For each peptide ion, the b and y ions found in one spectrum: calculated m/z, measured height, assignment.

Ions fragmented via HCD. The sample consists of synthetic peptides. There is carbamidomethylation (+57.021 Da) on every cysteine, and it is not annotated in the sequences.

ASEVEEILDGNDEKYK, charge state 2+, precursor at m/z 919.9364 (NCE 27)
(147.1128 19) y1|(159.0764 7) b2|(288.1190 45) b3
(310.1761 21) y2|(387.1874 25) b4|(438.2711 13) y3
(516.2300 21) b5|(567.3137 9) y4|(645.2726 54) b6
(682.3406 6) y5|(726.8463 11) y12^2|(758.3567 39) b7
(776.3805 21) y13^2|(796.3835 8) y6|(840.9018 16) y14^2
(853.4050 76) y7|(871.4407 12) b8|(884.4178 5) y15^2
(968.4319 75) y8|(986.4677 12) b9|(1081.5160 100) y9
(1194.6001 42) y10|(1323.6427 37) y11|(1452.6853 42) y12
(1692.7599 7) b15

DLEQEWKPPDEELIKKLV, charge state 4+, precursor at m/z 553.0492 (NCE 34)
(118.0863 21) y1|(229.1183 51) b2|(231.1703 15) y2
(300.7258 4) y5^2|(357.2678 10) y6^2|(358.1609 7) b3
(359.2653 17) y3|(421.7891 6) y7^2|(427.5869 18) y11^3
(470.2852 5) y12^3|(486.2195 2) b4|(486.3104 9) y8^2
(487.3603 14) y4|(532.3116 6) y13^3|(543.8239 2) y9^2
(575.3258 5) y14^3|(592.3503 20) y10^2|(600.4443 11) y5
(615.2620 3) b5|(618.0120 9) y15^3|(640.8766 100) y11^2
(661.0262 19) y16^3|(704.9241 20) y12^2|(713.5284 5) y6
(797.9638 7) y13^2|(801.3414 1) b6|(842.5710 2) y7
(862.4851 9) y14^2|(971.6136 2) y8|(1280.7460 4) y11

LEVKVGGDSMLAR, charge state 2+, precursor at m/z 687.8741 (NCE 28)
(175.1190 7) y1|(243.1339 40) b2|(342.2024 17) b3
(470.2973 10) b4|(517.2766 37) y10^2|(566.8108 60) y11^2
(569.3657 33) b5|(577.3126 17) y5|(626.3872 3) b6
(631.3321 7) y12^2|(749.3610 10) y7|(798.4356 3) b8
(806.3825 100) y8|(905.4509 77) y9|(1033.5459 23) y10
(1132.6143 10) y11

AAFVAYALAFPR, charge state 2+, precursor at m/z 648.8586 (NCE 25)
(143.0815 4) b2|(175.1190 3) y1|(272.1717 32) y2
(290.1499 64) b3|(389.2183 35) b4|(419.2401 57) y3
(460.2554 29) b5|(490.2773 41) y4|(504.2873 2) y9^2
(577.8215 6) y10^2|(603.3613 39) y5|(623.3188 14) b6
(674.3984 48) y6|(694.3559 13) b7|(807.4399 11) b8
(837.4617 83) y7|(878.4771 11) b9|(908.4988 100) y8
(1007.5673 26) y9|(1025.5455 3) b10|(1154.6357 4) y10

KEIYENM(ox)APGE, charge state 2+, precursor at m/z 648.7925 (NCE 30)
(148.0604 3) y1|(205.0819 5) y2|(258.1448 2) b2
(302.1347 100) y3|(371.2289 6) b3|(373.1718 7) y4
(389.1925 1) b6^2|(462.7102 10) b7^2|(534.2922 3) b4
(634.2501 1) y6|(663.3348 4) b5|(777.3777 6) b6
(924.4131 5) b7|(995.4503 26) b8

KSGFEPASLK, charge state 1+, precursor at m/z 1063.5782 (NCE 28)
(347.2289 4) y3|(515.3188 100) y5|(549.2667 20) b5
(644.3614 8) y6|(646.3195 3) b6|(717.3566 16) b7
(791.4298 2) y7|(804.3887 15) b8|(848.4512 15) y8
(917.4727 41) b9|(935.4833 32) y9

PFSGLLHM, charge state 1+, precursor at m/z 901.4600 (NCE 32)
(287.1172 100) y2|(332.1605 16) b3|(389.1819 34) b4
(400.2013 24) y3|(502.2660 54) b5|(615.3501 43) b6
(657.3389 10) y6|(752.4090 37) b7

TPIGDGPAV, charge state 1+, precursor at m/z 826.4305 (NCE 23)
(199.1077 6) b2|(286.1761 24) y3|(312.1918 9) b3
(343.1976 21) y4|(369.2133 15) b4|(458.2245 15) y5
(484.2402 93) b5|(515.2460 100) y6|(541.2617 72) b6
(628.3301 47) y7|(638.3144 7) b7|(709.3515 81) b8
(725.3828 30) y8

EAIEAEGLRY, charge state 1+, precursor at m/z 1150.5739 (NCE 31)
(201.0870 20) b2|(314.1711 25) b3|(338.1823 11) y2
(443.2137 20) b4|(451.2664 4) y3|(508.2878 100) y4
(514.2507 17) b5|(637.3304 7) y5|(643.2933 8) b6
(700.3148 15) b7|(708.3675 86) y6|(813.3989 8) b8
(837.4101 6) y7|(950.4942 12) y8|(969.5000 46) b9
(1021.5313 34) y9

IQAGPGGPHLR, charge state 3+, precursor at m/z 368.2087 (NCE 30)
(175.1190 25) y1|(213.1346 2) y3^2|(242.1499 13) b2
(261.6610 7) y4^2|(288.2030 15) y2|(290.1717 12) y5^2
(313.1870 2) b3|(318.6824 19) y6^2|(367.2088 100) y7^2
(395.7196 48) y8^2|(425.2619 9) y3|(431.2381 7) y9^2
(522.3147 31) y4|(579.3362 30) y5|(636.3576 72) y6
(733.4104 20) y7|(790.4318 25) y8|(861.4689 3) y9

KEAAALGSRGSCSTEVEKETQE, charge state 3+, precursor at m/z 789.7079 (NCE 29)
(148.0604 12) y1|(258.1448 27) b2|(276.1190 24) y2
(329.1819 22) b3|(377.1667 22) y3|(400.2191 15) b4
(442.7511 5) b9^2|(471.2562 15) b5|(506.2093 5) y4
(584.3402 20) b6|(594.7932 5) b12^2|(634.3043 24) y5
(638.3091 5) b13^2|(688.8330 12) b14^2|(753.3543 51) b15^2
(763.3469 20) y6|(802.8885 51) b16^2|(820.3651 5) y14^2
(862.4153 17) y7|(867.4098 76) b17^2|(892.3918 54) y16^2
(931.4573 22) b18^2|(948.9338 37) y17^2|(984.4524 44) y18^2
(995.9786 32) b19^2|(1019.9709 37) y19^2|(1046.5024 34) b20^2
(1055.4895 100) y20^2|(1120.0107 68) y21^2